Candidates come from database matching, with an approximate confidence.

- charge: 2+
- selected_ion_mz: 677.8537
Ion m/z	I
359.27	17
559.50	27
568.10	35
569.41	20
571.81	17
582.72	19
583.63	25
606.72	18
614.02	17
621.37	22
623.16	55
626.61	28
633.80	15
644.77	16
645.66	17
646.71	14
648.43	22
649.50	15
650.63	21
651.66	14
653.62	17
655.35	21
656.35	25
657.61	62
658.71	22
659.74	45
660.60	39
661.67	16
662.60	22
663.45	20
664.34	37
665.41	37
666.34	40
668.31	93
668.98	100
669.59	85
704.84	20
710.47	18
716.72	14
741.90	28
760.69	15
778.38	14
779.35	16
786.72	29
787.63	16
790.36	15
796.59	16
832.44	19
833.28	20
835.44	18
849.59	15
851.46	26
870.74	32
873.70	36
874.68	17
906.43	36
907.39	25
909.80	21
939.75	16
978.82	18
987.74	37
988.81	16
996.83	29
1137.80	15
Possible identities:
- YGFNSEGIVAVAK (confidence 98%)
Modifications: none
Formula: C62H95N15O19
Error: -0.0 ppm
Bonds covered: 6 of 12
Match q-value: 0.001
Measured neutral mass: 1353.693 Da
Order not shown by the fragments: Y1-G2, G7-V11, A12-K13
Assigned peaks:
568.10	y(11)++
569.41	b(5)+
657.61	y(7)+
658.71	y(7)+ 13C
668.98	precursor-H2O++
786.72	y(8)+
787.63	y(8)+ 13C
851.46	b(8)-NH3+
873.70	y(9)+
874.68	y(9)+ 13C
987.74	y(10)+
988.81	y(10)+ 13C
1137.80	b(11)+

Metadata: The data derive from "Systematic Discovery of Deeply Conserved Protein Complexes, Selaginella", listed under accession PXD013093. This sample is of Selaginella moellendorffii origin. Conditions of this sample: run type: fraction series; material: green tissue; extract: native protein extract, size exclusion chromatography; fraction: SEC fraction 20. Digest: trypsin. Measurements were performed with Orbitrap Fusion Lumos as the instrument. Fragments were measured at unit resolution, so match them within 0.5 m/z.